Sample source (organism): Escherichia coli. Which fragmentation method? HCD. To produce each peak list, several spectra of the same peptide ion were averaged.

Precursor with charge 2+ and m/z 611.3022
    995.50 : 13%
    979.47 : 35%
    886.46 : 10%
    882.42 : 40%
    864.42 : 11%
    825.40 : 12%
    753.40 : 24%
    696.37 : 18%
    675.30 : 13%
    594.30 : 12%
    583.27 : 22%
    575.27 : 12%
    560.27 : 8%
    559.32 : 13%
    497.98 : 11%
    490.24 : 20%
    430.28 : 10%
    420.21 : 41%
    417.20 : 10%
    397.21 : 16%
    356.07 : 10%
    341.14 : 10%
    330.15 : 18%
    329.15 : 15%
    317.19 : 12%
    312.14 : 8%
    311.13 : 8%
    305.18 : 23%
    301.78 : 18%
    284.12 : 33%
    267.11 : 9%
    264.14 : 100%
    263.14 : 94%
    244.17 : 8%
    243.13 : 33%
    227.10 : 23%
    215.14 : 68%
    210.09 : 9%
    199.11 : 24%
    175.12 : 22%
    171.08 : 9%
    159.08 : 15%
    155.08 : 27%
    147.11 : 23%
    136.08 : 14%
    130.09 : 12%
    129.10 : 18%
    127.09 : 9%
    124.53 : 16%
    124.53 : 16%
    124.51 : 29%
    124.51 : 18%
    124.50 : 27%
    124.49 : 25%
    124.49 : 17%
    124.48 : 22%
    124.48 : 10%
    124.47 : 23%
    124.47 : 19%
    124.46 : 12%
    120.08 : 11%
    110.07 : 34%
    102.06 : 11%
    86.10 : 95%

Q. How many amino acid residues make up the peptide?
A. Length: 11 residues.

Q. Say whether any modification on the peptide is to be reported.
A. No, there is none to report.

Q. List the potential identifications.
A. PENQGHEIAAR
P(correct): 99%

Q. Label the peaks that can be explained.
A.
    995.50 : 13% [y9]
    979.47 : 35% [unknown]
    886.46 : 10% [unknown]
    882.42 : 40% [unknown]
    864.42 : 11% [unknown]
    825.40 : 12% [unknown]
    753.40 : 24% [y7]
    696.37 : 18% [unknown]
    675.30 : 13% [unknown]
    594.30 : 12% [unknown]
    583.27 : 22% [unknown]
    575.27 : 12% [unknown]
    560.27 : 8% [unknown]
    559.32 : 13% [y5]
    497.98 : 11% [unknown]
    490.24 : 20% [unknown]
    430.28 : 10% [y4]
    420.21 : 41% [unknown]
    417.20 : 10% [unknown]
    397.21 : 16% [unknown]
    356.07 : 10% [unknown]
    341.14 : 10% [b3]
    330.15 : 18% [unknown]
    329.15 : 15% [unknown]
    317.19 : 12% [y3]
    312.14 : 8% [unknown]
    311.13 : 8% [unknown]
    305.18 : 23% [unknown]
    301.78 : 18% [unknown]
    284.12 : 33% [unknown]
    267.11 : 9% [unknown]
    264.14 : 100% [unknown]
    263.14 : 94% [unknown]
    244.17 : 8% [unknown]
    243.13 : 33% [unknown]
    227.10 : 23% [b2]
    215.14 : 68% [unknown]
    210.09 : 9% [unknown]
    199.11 : 24% [a2]
    175.12 : 22% [y1]
    171.08 : 9% [unknown]
    159.08 : 15% [unknown]
    155.08 : 27% [unknown]
    147.11 : 23% [unknown]
    136.08 : 14% [unknown]
    130.09 : 12% [unknown]
    129.10 : 18% [unknown]
    127.09 : 9% [unknown]
    124.53 : 16% [unknown]
    124.53 : 16% [unknown]
    124.51 : 29% [unknown]
    124.51 : 18% [unknown]
    124.50 : 27% [unknown]
    124.49 : 25% [unknown]
    124.49 : 17% [unknown]
    124.48 : 22% [unknown]
    124.48 : 10% [unknown]
    124.47 : 23% [unknown]
    124.47 : 19% [unknown]
    124.46 : 12% [unknown]
    120.08 : 11% [unknown]
    110.07 : 34% [imm H]
    102.06 : 11% [imm E]
    86.10 : 95% [imm L/I]

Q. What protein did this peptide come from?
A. Cystathionine gamma-synthase (metB, P00935), residues 281 to 291.

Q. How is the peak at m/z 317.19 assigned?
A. The m/z 317.19 peak is y3, meaning the last 3 residues (AAR), charge 1+.

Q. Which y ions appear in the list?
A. y1, y3, y4, y5, y7 and y9.

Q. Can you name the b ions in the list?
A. b2 and b3.